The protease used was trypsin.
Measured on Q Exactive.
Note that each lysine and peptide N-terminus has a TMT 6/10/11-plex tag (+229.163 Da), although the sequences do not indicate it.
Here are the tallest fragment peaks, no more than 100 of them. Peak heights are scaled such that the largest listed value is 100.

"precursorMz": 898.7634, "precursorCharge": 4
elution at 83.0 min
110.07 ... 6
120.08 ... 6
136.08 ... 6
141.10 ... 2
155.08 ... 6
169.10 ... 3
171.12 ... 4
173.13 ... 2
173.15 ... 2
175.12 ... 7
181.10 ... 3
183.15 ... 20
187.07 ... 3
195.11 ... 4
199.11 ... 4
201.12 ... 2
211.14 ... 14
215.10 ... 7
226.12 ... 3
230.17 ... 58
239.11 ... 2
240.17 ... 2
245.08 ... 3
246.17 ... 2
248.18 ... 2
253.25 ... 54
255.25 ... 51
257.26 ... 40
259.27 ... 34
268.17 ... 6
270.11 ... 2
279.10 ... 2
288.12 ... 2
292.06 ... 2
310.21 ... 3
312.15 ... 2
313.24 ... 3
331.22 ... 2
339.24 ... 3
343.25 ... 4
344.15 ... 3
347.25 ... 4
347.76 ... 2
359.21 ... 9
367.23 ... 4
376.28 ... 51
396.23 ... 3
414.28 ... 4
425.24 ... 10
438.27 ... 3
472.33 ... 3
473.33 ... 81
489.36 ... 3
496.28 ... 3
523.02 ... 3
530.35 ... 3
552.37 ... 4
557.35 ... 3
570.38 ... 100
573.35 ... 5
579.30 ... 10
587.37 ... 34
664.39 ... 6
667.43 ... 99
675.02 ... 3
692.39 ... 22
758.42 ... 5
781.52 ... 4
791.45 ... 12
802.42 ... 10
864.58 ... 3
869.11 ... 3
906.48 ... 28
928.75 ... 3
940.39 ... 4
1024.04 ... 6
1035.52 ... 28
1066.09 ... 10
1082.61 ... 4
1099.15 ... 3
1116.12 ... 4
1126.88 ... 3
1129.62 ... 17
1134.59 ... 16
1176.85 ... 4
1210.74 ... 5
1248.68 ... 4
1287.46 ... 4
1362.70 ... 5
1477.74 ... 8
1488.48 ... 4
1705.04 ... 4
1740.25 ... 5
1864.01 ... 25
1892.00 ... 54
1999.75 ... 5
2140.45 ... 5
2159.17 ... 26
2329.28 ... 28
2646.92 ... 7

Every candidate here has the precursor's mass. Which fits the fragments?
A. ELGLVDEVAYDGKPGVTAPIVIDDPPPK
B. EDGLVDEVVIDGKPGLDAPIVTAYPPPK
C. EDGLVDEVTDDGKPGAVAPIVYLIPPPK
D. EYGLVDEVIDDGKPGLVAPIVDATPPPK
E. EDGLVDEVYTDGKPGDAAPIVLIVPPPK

Candidate D.

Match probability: 99%
Peak annotations: Imm-Y = 136.08, int AP-CO = 141.10, int PG = 155.08, int AP = 169.10, int TP-H2O = 181.10, int PI-CO = 183.15, int DA = 187.07, int PP = 195.11, int TP = 199.11, int PI = 211.14, int VD = 215.10, whole tag = 230.17, int DE = 245.08, int PGL = 268.17, int DAT-H2O = 270.11, int DAT = 288.12, int PIV = 310.21, a1 = 331.22, int VDE = 344.15, b1 = 359.21, int PGLV = 367.23, y1 = 376.28, int PIVD = 425.24, int PGLVA = 438.27, y2 = 473.33, int PIVDA = 496.28, y3-H2O = 552.37, y3 = 570.38, b3 = 579.30, a4 = 664.39, y4 = 667.43, b4 = 692.39, b5 = 791.45, b6 = 906.48, b7 = 1035.52, b17^2 = 1129.62, b8 = 1134.59, b10 = 1362.70, b11 = 1477.74, a13 = 1864.01, b13 = 1892.00, b16 = 2159.17, b18 = 2329.28